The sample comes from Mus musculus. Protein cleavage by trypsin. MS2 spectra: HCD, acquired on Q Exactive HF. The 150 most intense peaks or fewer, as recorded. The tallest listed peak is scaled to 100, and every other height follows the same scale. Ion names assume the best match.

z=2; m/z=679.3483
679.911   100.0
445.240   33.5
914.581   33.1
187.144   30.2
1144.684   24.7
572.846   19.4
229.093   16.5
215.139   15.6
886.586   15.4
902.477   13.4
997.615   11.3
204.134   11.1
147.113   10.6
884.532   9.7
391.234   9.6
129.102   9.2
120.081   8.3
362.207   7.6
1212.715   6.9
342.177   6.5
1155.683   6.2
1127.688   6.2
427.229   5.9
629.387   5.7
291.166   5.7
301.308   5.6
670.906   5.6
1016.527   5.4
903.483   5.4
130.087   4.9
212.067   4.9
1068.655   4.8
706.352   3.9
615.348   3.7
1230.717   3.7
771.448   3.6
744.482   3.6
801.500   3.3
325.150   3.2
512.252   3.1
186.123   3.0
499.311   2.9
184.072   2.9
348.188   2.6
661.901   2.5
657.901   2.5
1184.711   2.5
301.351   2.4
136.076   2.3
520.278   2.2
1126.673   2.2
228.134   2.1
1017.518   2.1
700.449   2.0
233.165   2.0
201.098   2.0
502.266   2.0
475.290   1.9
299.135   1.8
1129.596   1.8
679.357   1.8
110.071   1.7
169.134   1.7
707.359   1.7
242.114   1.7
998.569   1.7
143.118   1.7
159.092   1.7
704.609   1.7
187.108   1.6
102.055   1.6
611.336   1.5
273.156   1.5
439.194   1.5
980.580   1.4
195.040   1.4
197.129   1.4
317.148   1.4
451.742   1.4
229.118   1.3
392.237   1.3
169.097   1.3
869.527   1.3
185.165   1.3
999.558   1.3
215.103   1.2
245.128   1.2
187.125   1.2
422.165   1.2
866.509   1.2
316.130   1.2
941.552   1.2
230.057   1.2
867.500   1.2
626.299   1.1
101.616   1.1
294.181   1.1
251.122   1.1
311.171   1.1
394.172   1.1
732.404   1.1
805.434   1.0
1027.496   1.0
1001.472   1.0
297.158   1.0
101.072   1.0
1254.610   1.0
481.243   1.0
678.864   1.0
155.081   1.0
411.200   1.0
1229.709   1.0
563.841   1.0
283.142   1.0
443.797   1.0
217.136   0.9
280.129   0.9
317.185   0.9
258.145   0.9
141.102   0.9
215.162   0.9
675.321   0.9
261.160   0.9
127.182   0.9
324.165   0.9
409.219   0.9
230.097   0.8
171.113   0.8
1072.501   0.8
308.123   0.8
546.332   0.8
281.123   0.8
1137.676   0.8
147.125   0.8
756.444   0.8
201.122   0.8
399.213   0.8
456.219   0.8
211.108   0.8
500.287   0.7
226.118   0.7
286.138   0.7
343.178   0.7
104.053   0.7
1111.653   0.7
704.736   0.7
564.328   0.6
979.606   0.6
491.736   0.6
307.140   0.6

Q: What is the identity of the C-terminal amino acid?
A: K (lysine).

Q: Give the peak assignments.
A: 102.055 imm. E, 120.081 imm. F, 129.102 y_1-H2O, 130.087 y_1-NH3, 147.113 y_1, 159.092 imm. W, 201.098 a_2, 212.067 b_2-NH3, 229.093 b_2, 230.097 b_2 isotope, 294.181 y_2, 311.171 internal NPV, 324.165 b_3-H2O, 325.150 b_3-NH3, 342.177 b_3, 343.178 b_3 isotope, 391.234 y_3, 392.237 y_3 isotope, 439.194 b_4-NH3, 451.742 y_7++, 456.219 b_4, 502.266 y_4-H2O, 512.252 internal PVWE, 520.278 y_4, 706.352 y_5, 707.359 y_5 isotope, 902.477 y_7, 903.483 y_7 isotope, 1016.527 y_8, 1129.596 y_9

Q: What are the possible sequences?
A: {"NNLNPVWEPFK": "99%"}
Likely interfering peptide: TLFILRGLPGSGK, 2+, precursor 679.91. Ions: 204.134 y_2, 215.139 b_2, 291.166 y_3, 348.188 y_4, 362.207 b_3, 445.240 y_5, 475.290 b_4, 615.348 y_7, 771.448 y_8, 801.500 b_7, 884.532 y_9, 914.581 b_8, 997.615 y_10, 1068.655 b_10, 1144.684 y_11, 1155.683 b_11, 1212.715 b_12